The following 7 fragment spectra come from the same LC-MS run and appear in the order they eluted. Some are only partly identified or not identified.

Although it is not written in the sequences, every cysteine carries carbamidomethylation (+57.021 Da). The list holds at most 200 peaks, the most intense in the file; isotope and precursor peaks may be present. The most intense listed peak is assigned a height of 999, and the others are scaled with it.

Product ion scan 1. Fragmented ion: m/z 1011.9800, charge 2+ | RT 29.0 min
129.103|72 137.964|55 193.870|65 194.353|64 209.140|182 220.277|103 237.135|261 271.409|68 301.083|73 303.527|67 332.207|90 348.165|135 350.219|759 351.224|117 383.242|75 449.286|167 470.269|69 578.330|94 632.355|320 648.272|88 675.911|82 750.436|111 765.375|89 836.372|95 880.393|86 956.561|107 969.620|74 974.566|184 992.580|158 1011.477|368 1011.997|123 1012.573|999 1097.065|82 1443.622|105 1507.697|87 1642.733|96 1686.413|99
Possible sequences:
#1 VIHVEGMTCQHCVSHVK with an M+2 precursor | 90%
Modifications: only the fixed ones; Theoretical neutral mass: 2019.9441 Da; Neutral mass: 2021.945 Da (M+2 peak)
Labelled peaks: 129.103: y1-H2O; 332.207: b3-H2O; 350.219: b3; 351.224: b3 isotope; 383.242: y3; 449.286: b4; 470.269: y4; 578.330: b5; 836.372: y14++; 1443.622: y12

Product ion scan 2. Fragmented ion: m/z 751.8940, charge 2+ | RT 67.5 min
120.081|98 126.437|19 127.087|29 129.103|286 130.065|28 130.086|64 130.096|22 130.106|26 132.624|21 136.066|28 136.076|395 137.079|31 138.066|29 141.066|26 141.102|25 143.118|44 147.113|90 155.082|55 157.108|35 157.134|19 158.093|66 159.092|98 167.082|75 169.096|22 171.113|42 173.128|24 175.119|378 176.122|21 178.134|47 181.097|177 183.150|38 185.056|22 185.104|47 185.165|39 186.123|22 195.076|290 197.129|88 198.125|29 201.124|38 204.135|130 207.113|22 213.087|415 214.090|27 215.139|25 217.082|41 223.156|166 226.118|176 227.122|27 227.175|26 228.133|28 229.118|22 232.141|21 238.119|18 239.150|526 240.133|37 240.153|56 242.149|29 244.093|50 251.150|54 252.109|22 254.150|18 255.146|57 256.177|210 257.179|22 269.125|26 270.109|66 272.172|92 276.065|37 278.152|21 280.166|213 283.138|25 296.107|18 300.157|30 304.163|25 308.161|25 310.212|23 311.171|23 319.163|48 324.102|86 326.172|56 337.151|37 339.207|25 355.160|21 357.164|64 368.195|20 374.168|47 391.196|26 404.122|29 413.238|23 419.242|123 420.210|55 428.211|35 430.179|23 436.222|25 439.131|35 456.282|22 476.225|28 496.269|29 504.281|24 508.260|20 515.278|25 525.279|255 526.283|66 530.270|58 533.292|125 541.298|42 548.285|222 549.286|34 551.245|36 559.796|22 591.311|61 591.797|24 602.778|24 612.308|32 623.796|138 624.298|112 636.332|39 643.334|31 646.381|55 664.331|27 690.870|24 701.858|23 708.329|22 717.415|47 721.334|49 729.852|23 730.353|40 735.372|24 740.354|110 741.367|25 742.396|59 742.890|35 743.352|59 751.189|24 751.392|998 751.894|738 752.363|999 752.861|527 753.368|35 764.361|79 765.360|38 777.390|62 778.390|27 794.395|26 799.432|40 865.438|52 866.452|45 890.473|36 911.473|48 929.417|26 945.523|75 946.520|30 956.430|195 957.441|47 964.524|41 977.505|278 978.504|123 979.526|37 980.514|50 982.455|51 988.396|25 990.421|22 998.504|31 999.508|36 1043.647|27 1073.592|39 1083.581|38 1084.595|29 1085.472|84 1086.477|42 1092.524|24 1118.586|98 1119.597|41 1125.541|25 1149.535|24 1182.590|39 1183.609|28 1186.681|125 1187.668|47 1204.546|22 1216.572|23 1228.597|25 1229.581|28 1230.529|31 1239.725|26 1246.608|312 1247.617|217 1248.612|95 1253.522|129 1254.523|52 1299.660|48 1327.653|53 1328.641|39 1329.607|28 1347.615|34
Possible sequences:
#1 VRPGDSLWSISER with an M+1 precursor | 99%
Modifications: none; Theoretical neutral mass: 1500.7685 Da; Neutral mass: 1501.773 Da (M+1 peak)
Labelled peaks: 157.108: y1-H2O; 158.093: y1-NH3; 159.092: immonium W; 175.119: y1; 176.122: y1 isotope; 239.150: b2-NH3; 240.153: b2-NH3 isotope; 256.177: b2; 257.179: b2 isotope; 270.109: PGD internal; 304.163: y2; 374.168: y3-NH3; 391.196: y3; 504.281: y4; 525.279: b5; 526.283: b5 isotope; 591.311: y5; 612.308: b6; 664.331: b12++; 701.858: y12++; 751.392: parent++; 751.894: parent++ isotope; 777.390: y6; 778.390: y6 isotope; 890.473: y7; 911.473: b8; 977.505: y8; 978.504: y8 isotope; 998.504: b9; 999.508: b9 isotope; 1092.524: y9; 1228.597: y11-H2O; 1229.581: y11-NH3; 1246.608: y11; 1247.617: y11 isotope; 1248.612: y11 2nd isotope; 1327.653: b12

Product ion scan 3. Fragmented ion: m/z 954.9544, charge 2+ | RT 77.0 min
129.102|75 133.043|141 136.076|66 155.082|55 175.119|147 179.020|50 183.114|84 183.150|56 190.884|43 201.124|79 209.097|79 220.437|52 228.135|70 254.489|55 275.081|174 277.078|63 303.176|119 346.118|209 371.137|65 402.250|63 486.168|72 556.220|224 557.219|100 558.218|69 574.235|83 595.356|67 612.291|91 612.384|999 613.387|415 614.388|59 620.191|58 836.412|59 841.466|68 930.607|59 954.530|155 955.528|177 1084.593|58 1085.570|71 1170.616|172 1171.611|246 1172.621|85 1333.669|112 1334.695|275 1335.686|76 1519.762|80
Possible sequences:
#1 EVCNAYSELNDPIVQR with an M+2 precursor | 90%
Modifications: only the fixed ones; Theoretical neutral mass: 1905.8891 Da; Neutral mass: 1907.894 Da (M+2 peak)
Labelled peaks: 133.043: immonium C(cam); 136.076: immonium Y; 175.119: y1; 201.124: a2; 228.135: LN internal; 275.081: CN internal; 303.176: y2; 346.118: CNA internal; 371.137: b3-H2O; 402.250: y3; 486.168: b4-NH3; 556.220: b5-H2O; 557.219: b5-H2O isotope; 558.218: b5-H2O 2nd isotope; 574.235: b5; 595.356: y5-NH3; 612.384: y5; 613.387: y5 isotope; 614.388: y5 2nd isotope; 841.466: y7; 1170.616: y10; 1171.611: y10 isotope; 1172.621: y10 2nd isotope; 1333.669: y11

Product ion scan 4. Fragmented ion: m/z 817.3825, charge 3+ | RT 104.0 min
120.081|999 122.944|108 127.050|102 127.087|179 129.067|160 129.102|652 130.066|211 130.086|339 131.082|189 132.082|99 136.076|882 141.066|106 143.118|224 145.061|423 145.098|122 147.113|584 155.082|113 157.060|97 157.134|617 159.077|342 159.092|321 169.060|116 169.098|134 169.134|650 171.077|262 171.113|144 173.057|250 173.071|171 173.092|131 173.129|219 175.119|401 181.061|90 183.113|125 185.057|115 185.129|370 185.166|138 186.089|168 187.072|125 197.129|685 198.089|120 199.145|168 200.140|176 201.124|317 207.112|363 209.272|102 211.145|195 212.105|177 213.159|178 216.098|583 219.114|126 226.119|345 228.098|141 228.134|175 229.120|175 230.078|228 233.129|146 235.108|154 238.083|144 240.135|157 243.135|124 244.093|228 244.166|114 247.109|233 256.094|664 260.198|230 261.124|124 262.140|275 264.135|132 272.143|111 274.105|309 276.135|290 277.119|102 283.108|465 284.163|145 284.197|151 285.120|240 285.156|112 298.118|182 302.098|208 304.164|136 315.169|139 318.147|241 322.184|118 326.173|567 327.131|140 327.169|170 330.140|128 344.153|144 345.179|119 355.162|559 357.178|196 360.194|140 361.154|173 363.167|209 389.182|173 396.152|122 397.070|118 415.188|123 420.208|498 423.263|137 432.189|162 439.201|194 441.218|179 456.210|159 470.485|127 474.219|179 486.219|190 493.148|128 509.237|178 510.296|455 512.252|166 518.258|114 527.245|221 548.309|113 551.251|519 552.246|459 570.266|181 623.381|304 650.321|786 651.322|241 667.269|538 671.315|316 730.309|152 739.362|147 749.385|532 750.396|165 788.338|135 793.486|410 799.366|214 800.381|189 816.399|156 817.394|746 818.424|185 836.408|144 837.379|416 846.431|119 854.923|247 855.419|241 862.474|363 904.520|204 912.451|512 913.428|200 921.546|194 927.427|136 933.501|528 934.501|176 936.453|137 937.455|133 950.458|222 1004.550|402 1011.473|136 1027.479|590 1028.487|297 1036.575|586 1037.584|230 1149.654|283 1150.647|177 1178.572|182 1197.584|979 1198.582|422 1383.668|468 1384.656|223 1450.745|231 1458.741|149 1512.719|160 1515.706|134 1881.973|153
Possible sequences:
#1 SGASFQYPVEWGIDLQTEHER with an M+1 precursor | 85%
#2 SGASFQ[+0.9840]YPVEWGIDLQTEHER | 15%
The 1 Da shift has two readings: isotope or deamidation.
Modifications: none; Theoretical neutral mass: 2448.1346 Da; Neutral mass: 2449.126 Da (M+1 peak)
Labelled peaks, assuming the first: 120.081: immonium F; 127.050: b2-H2O; 136.076: immonium Y; 145.061: b2; 159.092: immonium W; 175.119: y1; 198.089: b3-H2O; 212.105: y3-H2O++; 216.098: b3; 277.119: y4-NH3++; 285.120: b4-H2O; 304.164: y2; 326.173: PVE internal; 357.178: DLQ internal; 360.194: YPV internal; 363.167: SFQ internal; 389.182: QYP internal; 396.152: EHE internal; 432.189: b5-H2O; 439.201: FQY internal; 441.218: y3; 512.252: PVEW internal; 552.246: y4-H2O; 570.266: y4; 671.315: y5; 799.366: y6; 854.923: y14++; 855.419: y14++ isotope; 912.451: y7; 936.453: y15++; 1027.479: y8; 1028.487: y8 isotope; 1197.584: y10; 1198.582: y10 isotope; 1383.668: y11; 1512.719: y12

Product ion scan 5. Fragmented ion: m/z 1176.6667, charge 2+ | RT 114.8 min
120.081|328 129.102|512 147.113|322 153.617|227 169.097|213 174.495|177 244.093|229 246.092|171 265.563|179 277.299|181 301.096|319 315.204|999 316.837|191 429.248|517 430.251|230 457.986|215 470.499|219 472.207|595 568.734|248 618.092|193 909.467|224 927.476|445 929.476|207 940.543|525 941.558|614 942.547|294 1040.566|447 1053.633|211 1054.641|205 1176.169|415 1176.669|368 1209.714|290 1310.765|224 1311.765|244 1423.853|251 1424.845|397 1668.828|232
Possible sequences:
#1 VENELDKVLTGVLPITSINPAK with an M+2 precursor | 90%
Modifications: none; Theoretical neutral mass: 2349.3155 Da; Neutral mass: 2351.319 Da (M+2 peak)
Labelled peaks: 129.102: y1-H2O; 147.113: y1; 169.097: PA internal; 244.093: EN internal; 315.204: y3; 429.248: y4; 430.251: y4 isotope; 472.207: b4; 909.467: b8-H2O; 927.476: b8; 940.543: y9; 1040.566: b9; 1053.633: y10; 1054.641: y10 isotope; 1209.714: y12; 1310.765: y13; 1311.765: y13 isotope; 1423.853: y14; 1424.845: y14 isotope

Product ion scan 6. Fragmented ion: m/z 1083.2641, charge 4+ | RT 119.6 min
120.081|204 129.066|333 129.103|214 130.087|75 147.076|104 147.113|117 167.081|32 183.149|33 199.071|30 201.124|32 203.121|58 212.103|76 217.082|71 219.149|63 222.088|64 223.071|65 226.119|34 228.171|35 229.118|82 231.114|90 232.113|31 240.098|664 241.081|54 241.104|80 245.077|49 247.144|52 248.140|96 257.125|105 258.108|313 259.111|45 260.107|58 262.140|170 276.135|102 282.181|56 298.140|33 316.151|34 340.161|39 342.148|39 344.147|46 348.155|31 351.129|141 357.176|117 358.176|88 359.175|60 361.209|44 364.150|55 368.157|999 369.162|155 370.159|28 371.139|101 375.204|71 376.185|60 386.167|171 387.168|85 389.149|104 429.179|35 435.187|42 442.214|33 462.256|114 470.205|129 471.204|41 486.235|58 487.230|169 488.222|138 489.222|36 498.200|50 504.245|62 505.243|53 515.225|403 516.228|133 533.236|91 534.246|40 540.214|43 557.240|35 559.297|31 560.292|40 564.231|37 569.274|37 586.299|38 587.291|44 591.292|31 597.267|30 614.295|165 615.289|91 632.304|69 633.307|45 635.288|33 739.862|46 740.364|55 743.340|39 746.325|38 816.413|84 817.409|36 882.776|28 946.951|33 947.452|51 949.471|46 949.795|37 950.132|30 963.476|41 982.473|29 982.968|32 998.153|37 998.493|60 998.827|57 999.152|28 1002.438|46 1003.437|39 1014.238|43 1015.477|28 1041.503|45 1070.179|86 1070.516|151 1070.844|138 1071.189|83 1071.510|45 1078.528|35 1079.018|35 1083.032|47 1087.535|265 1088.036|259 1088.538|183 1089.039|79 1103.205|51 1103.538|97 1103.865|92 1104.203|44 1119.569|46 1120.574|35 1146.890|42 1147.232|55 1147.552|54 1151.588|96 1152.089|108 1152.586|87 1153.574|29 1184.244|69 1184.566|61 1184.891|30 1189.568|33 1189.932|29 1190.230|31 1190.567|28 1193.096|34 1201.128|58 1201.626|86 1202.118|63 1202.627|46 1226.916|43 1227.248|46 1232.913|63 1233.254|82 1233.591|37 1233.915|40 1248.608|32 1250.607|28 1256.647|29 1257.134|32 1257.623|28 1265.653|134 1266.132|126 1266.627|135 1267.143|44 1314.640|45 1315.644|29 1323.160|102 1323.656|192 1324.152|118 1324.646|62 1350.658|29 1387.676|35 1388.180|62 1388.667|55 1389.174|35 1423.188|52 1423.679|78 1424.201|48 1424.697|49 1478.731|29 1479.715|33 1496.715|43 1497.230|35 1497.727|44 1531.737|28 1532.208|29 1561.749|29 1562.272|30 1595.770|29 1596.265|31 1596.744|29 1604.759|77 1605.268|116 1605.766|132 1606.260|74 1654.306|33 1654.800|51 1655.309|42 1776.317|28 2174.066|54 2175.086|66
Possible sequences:
#1 QMFNMM[+15.9949]EPEVQVYPHRIAFNCLPHIDVFLDNDYTK with an M+2 precursor | 15%
#2 QMFNM[+15.9949]MEPEVQVYPHRIAFNCLPHIDVFLDNDYTK with an M+2 precursor | 15%
The peaks do not settle the modification site.
Neutral mass: 4329.027 Da (M+2 peak)
Labelled peaks, assuming the first: 120.081: immonium F; 129.103: y1-H2O; 130.087: y1-NH3; 147.113: y1; 232.113: a2; 260.107: b2; 615.289: y10++; 740.364: y12++; 982.473: y16++; 982.968: y16++ isotope; 1015.477: y8; 1479.715: y12

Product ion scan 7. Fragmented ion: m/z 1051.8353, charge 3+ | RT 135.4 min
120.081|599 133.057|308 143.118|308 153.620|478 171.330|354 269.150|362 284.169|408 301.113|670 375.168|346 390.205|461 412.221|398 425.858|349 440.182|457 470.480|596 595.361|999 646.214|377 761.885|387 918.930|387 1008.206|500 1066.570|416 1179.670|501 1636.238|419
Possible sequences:
#1 QGDVGMVFTSLSSGDMDVFLDGWLPLTHK with an M+1 precursor | 55%
Neutral mass: 3152.484 Da (M+1 peak)
Labelled peaks: 120.081: immonium F; 284.169: y2; 301.113: b3; 440.182: b5-NH3; 595.361: y5; 1066.570: y9; 1179.670: y10

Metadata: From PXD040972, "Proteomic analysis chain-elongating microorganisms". Cell pellets lysed by bead beating in TEAB/NaDOC/B-PER, TCA precipitation, reduction, alkylation, trypsin digestion, HLB SPE; nanoLC C18 (EASY-nLC 1200) with Q Exactive Plus Orbitrap, DDA top 10, label-free quantification. The sample: organism: Clostridium kluyveri-dominated enrichment culture; material: cell pellet; medium: mineral medium. Proteins were proteolysed with trypsin. Frag. method: HCD.